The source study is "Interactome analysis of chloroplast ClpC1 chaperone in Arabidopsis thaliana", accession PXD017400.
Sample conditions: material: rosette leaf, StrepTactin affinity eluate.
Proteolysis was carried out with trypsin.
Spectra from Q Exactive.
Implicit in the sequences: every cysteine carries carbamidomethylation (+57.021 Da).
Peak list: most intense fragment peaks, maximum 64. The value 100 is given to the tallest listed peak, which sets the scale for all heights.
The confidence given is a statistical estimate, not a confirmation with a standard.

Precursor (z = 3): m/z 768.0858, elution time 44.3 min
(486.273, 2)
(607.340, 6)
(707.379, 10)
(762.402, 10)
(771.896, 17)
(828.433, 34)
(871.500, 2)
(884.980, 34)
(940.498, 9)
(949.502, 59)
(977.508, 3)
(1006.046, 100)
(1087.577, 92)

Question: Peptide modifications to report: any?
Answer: No, there is none to report.

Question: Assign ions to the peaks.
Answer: 486.273 y8²⁺, 607.340 y10²⁺, 707.379 y12²⁺, 762.402 prec-NH3³⁺, 771.896 y13²⁺, 828.433 y14²⁺, 871.500 b7-H2O, 884.980 y15²⁺, 940.498 y16-H2O²⁺, 949.502 y16²⁺, 977.508 b16-H2O²⁺, 1006.046 y17²⁺, 1087.577 y18²⁺

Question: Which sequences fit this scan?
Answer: KYIELLEAEIEELNRQVGR 0.99

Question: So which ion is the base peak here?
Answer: What appears at m/z 1006.046 is y17²⁺, namely the last 17 residues (IELLEAEIEELNRQVGR), charge 2+.